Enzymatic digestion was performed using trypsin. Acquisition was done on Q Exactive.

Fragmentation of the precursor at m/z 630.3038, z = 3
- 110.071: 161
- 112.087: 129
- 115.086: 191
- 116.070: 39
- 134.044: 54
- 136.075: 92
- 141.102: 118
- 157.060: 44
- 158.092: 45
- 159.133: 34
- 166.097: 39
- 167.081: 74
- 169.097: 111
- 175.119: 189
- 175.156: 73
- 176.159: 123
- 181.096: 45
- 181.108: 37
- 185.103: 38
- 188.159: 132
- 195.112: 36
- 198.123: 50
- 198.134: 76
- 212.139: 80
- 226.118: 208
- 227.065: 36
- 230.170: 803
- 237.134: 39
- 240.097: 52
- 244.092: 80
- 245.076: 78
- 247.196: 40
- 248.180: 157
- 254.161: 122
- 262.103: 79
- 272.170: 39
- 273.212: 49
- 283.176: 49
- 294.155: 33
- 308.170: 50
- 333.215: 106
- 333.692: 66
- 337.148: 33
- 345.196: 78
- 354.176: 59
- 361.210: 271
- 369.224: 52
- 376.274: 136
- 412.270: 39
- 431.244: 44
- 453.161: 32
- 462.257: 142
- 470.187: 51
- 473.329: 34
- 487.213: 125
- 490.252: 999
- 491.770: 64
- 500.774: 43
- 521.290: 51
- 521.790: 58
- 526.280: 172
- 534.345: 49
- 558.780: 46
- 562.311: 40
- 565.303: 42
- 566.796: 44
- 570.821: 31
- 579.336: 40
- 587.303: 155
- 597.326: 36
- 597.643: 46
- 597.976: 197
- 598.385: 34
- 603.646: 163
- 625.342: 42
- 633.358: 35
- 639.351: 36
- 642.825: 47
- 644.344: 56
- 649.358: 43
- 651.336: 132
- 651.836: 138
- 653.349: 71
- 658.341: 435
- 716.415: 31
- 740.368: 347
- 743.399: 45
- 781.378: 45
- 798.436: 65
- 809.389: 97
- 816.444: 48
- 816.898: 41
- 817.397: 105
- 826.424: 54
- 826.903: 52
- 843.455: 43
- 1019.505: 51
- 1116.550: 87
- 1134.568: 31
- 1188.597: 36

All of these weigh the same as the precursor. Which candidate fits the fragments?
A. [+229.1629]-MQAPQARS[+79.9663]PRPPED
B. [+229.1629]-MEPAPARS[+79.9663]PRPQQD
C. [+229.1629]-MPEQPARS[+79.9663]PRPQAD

B

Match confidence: firm
Fragment annotation: 490.252: b2; 230.170: whole tag; 658.341: b4; 740.368: y6; 361.210: b1; 526.280: b8-H3PO4++; 587.303: b3; 462.257: a2; 651.836: y12-H3PO4++ isotope; 651.336: y12-H3PO4++; 112.087: immonium R-NH3; 487.213: y4; 333.215: a1; 809.389: y7-H3PO4; 244.092: y2-H2O; 262.103: y2; 245.076: y2-NH3; 798.436: a6; 491.770: b7++; 354.176: internal PQQ; 826.424: b6; 134.044: y1; 470.187: y4-NH3; 597.643: prec-H3PO4+++